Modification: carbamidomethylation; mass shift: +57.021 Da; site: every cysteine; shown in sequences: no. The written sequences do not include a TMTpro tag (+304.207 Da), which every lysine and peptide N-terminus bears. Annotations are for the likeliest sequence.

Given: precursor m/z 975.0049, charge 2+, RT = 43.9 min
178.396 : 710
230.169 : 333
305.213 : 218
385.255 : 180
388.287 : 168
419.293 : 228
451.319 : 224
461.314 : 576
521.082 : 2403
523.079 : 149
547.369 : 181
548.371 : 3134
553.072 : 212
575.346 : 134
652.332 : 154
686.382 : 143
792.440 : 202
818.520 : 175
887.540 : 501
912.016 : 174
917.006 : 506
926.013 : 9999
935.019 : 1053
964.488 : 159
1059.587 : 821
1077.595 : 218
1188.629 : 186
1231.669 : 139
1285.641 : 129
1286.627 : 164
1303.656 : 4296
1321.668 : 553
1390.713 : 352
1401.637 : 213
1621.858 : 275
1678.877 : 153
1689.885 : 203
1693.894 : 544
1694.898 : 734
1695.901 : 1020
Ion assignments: 451.319: y1 +K, 548.371: y2 +P, 792.440: y4 +ED, 964.488: y6 +GD, 461.314: b1 +R, 818.520: b4 +PFL, 1401.637: b9, 1390.713: y10-H3PO4, 887.540: b5-H3PO4, 1059.587: b7-H3PO4, 1188.629: b8-H3PO4, 1303.656: b9-H3PO4, 652.332: b9-H3PO4^2, 926.013: p-H3PO4^2, 305.213: tag ion
Peptide call: RPFLS(+79.97)GDEDPK
Confidence in the match: very strong
Modified residues: phosphorylation on S5; Calculated mass: 1947.9952 Da; Precursor error: +0.0 ppm; Intensity explained: 66%; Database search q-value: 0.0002; Species: Homo sapiens; Measured neutral mass: 1947.995 Da; Residues the ladder does not order: P2-L4, G6-D7, E8-D9

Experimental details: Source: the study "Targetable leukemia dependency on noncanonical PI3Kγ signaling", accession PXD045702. Sample: Homo sapiens. Conditions of this sample: extract: phosphopeptide enrichment (Fe-NTA). The digesting enzyme was trypsin. Note that the data were acquired on Orbitrap Fusion Lumos with HCD fragmentation.